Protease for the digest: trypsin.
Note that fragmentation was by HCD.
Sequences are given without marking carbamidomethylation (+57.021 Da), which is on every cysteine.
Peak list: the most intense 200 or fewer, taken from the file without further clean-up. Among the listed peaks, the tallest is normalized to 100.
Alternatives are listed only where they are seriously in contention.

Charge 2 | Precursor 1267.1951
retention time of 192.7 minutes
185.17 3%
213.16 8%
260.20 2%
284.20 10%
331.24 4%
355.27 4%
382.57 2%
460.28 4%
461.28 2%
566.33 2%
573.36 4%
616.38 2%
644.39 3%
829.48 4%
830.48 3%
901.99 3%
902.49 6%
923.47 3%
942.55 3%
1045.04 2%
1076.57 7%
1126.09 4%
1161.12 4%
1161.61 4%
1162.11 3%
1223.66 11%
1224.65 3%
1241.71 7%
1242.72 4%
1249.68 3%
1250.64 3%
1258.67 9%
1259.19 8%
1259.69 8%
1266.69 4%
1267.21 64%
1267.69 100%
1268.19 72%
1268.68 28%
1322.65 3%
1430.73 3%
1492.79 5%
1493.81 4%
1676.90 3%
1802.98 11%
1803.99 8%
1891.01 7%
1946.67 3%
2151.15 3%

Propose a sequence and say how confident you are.
1) LVAVGGFSPNVNHGELLNAAIEALK | near certain

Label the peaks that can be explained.
a(2) 185.17
b(2) 213.16
y(2) 260.20
b(3) 284.20
y(3) 331.24
y(4) 460.28
y(4)+i 461.28
y(5) 573.36
b(7) 644.39
y(8) 829.48
y(8)+i 830.48
y(17)²⁺ 901.99
y(17)²⁺+i 902.49
y(9) 942.55
y(23)²⁺ 1161.12
y(23)²⁺+i 1161.61
y(23)²⁺+2i 1162.11
y(12) 1241.71
y(12)+i 1242.72
precursor-NH3²⁺ 1258.67
precursor-NH3²⁺+i 1259.19
precursor-NH3²⁺+2i 1259.69
y(14) 1492.79
y(17) 1802.98
y(17)+i 1803.99
y(21) 2151.15

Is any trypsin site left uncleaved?
There are none.

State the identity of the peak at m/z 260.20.
The ion y(2) gives the peak at m/z 260.20; it corresponds to the last 2 residues (LK), charge 1+.

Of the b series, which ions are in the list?
b2, b3 and b7.

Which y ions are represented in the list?
y2, y3, y4, y5, y8, y9, y12, y14, y17, y21 and y23.